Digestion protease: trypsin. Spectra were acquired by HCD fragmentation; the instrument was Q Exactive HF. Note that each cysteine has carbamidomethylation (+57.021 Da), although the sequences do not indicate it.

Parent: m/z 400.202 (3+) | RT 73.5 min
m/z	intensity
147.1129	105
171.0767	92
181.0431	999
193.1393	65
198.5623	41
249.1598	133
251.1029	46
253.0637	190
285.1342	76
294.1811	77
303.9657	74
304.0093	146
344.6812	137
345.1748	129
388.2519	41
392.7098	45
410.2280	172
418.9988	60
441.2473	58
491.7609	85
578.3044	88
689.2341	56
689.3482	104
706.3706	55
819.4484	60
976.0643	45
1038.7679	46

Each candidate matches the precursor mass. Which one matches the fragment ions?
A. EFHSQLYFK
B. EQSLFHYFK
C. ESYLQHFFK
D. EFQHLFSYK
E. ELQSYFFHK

C; ESYLQHFFK. Matched b and y ions by option: 2 for A, 2 for B, 8 for C, 1 for D and 2 for E.

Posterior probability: 99%
Explained peaks: y1 = 147.1129, y2 = 294.1811, y3 = 441.2473, y4 = 578.3044, y5 = 706.3706, y6 = 819.4484, y6++ = 410.2280, y7++ = 491.7609, y5-NH3 = 689.3482, y5-NH3++ = 345.1748